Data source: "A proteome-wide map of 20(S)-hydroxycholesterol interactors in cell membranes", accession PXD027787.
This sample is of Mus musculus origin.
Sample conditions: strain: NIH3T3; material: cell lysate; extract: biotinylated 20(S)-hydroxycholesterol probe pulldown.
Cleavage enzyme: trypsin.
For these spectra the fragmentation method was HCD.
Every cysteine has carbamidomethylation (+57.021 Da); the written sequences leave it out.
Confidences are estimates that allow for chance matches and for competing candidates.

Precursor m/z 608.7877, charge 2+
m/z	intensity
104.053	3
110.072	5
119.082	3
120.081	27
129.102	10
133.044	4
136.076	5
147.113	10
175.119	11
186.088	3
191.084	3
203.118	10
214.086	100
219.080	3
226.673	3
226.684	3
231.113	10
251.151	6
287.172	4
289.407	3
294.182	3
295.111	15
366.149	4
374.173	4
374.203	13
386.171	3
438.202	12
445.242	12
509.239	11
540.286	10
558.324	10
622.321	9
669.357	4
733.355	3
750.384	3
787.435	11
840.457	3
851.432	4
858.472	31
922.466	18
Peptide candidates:
#1 FM(ox)ATQIASGM(ox)K 0.99
Mods: oxidation on M2 and oxidation on M10; Formula: C51H85N13O17S2; Calculated mass: 1215.5628 Da; Explained intensity: 54%; Bonds covered: 7 of 10; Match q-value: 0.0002; Protein: Discoidin domain-containing receptor 2 (Ddr2, Q62371); Position in protein: 688-698; Measured neutral mass: 1215.561 Da; Residues the ladder does not order: F1-M2, S8-M10
Peak identities:
104.053	3	imm(M)
110.072	5	n/a
119.082	3	n/a
120.081	27	imm(F)
129.102	10	y1-H2O
133.044	4	n/a
136.076	5	n/a
147.113	10	y1
175.119	11	n/a
186.088	3	n/a
191.084	3	n/a
203.118	10	n/a
214.086	100	n/a
219.080	3	n/a
226.673	3	n/a
226.684	3	n/a
231.113	10	b2-CH4SO
251.151	6	n/a
287.172	4	y3-CH4SO
289.407	3	n/a
294.182	3	n/a
295.111	15	b2
366.149	4	b3
374.173	4	n/a
374.203	13	y4-CH4SO
386.171	3	n/a
438.202	12	y4
445.242	12	y5-CH4SO
509.239	11	y5
540.286	10	n/a
558.324	10	y6-CH4SO
622.321	9	y6
669.357	4	n/a
733.355	3	y7-NH3
750.384	3	y7
787.435	11	y8-CH4SO
840.457	3	n/a
851.432	4	y8
858.472	31	y9-CH4SO
922.466	18	y9